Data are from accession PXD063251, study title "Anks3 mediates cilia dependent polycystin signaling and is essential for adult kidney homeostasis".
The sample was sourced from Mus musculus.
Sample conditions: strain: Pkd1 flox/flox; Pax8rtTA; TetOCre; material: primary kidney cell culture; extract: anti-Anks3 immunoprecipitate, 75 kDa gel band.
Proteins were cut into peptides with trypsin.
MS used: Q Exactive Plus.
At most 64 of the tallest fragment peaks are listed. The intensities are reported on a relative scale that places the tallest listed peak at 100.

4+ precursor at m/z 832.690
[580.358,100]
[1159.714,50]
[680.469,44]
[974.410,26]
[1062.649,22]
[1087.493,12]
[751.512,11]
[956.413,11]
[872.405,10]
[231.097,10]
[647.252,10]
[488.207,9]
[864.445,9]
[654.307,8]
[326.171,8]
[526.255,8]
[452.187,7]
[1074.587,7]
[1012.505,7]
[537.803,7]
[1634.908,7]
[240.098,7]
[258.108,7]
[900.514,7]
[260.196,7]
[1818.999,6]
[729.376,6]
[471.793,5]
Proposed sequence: TEADTEQQALPLPDLAEQFAPPDVAPPLLIK
Probability: 0.90
Formula: C151H239N35O49
Monoisotopic mass: 3326.7286 Da
Explained intensity: 79%
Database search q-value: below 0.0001
Protein's organism: Mus musculus
Measured neutral mass: 3326.731 Da
Order not fixed by the main ion series: T1-E2, A3-E6, Q7-A9, P11-A16, E17-A20, P22-V24, P26-L29, I30-K31
Assigned peaks: 260.196 [y2+] | 680.469 [y6+] | 751.512 [y7+] | 1062.649 [y10+] | 1159.714 [y11+] | 580.358 [y11++] | 1634.908 [y15+] | 231.097 [b2+] | 647.252 [b6+] | 974.410 [b9+] | 1087.493 [b10+] | 956.413 [b9-H2O+] | 240.098 [int. EQ-H2O] | 258.108 [int. EQ] | 326.171 [int. LPD] | 654.307 [int. PDLAEQ]